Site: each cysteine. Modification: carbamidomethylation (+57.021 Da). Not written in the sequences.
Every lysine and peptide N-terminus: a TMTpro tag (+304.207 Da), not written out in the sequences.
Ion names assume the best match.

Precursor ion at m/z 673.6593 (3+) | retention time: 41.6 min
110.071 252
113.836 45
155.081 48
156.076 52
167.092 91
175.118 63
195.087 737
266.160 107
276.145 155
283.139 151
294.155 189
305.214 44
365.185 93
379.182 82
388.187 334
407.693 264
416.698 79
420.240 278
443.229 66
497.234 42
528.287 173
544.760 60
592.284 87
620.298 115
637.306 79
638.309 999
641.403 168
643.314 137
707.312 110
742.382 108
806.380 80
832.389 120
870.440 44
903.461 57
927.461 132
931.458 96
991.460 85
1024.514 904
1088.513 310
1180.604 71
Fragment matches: b(2) 638.309, y(11)-CH4SO 1024.514, internal HG 195.087, b(3)++ 388.187, y(11) 1088.513, b(1) 420.240, b(4)-H2O++ 407.693, imm. H 110.071, internal HGV 294.155, y(6)-CH4SO 528.287, internal PGQ 283.139, y(7)-CH4SO 643.314, y(10)-CH4SO 927.461, b(4) 832.389, b(2)-H2O 620.298, y(7) 707.312, y(8)-CH4SO 742.382, b(5) 931.458, internal HG-CO 167.092, y(6) 592.284, y(10) 991.460, b(3)-H2O++ 379.182, y(8) 806.380, b(4)++ 416.698, y(13)-CH4SO 1180.604, y(1) 175.118, y(11)++ 544.760, a(5) 903.461, internal PG 155.081, y(9)-CH4SO 870.440, intact tag 305.214, internal PGQVD 497.234
Rank 1: DW[+31.9898]HGVPGQVDAAM[+15.9949]AGR 90%
Theoretical neutral mass: 2017.9601 Da
Error: -2.0 ppm
Share of listed intensity explained: 89%
Bond coverage: 10 of 15
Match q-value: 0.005
Protein: Vitronectin (VTN, P04004)
Organism: Homo sapiens
Order not shown by the fragments: G7-Q8, A11-G15

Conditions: Species sampled: Homo sapiens. Digestion: trypsin. The peptide ions were fragmented by HCD; the mass spectrometer was Orbitrap Exploris 480.